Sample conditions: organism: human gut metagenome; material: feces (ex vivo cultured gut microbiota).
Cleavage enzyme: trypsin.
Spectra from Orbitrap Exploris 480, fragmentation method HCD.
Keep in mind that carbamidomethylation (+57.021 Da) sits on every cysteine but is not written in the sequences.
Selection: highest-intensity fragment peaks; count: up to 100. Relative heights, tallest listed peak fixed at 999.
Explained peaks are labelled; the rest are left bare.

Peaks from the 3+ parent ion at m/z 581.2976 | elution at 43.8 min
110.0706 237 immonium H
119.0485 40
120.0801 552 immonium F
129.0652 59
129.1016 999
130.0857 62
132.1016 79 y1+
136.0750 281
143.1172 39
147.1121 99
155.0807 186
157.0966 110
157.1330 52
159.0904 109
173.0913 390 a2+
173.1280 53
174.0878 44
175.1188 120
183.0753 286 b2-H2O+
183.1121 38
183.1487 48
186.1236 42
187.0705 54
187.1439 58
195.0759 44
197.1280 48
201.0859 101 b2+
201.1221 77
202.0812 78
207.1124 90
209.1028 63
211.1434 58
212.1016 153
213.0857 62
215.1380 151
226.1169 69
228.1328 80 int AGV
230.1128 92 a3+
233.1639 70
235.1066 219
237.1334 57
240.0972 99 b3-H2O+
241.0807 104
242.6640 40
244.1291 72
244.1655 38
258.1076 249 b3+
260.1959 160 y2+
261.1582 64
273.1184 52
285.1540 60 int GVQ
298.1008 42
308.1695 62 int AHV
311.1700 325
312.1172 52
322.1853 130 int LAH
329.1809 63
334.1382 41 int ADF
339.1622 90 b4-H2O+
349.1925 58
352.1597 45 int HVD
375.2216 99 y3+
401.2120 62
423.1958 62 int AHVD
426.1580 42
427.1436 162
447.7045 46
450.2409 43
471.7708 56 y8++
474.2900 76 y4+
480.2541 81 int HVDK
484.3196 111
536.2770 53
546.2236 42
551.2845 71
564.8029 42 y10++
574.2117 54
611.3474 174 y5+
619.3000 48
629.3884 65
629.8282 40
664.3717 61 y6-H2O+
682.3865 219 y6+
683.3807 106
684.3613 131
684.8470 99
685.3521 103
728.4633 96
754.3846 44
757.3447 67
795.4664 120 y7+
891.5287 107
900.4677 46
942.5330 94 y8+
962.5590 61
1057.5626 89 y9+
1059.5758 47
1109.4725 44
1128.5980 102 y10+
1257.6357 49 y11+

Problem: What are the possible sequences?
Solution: EAGVQEADFLAHVDKL
Conf.: confident

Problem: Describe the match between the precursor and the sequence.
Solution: The calculated m/z comes out at 581.2967, for an error of +1.6 ppm.

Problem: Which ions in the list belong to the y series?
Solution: y1, y2, y3, y4, y5, y6, y7, y8, y9, y10 and y11.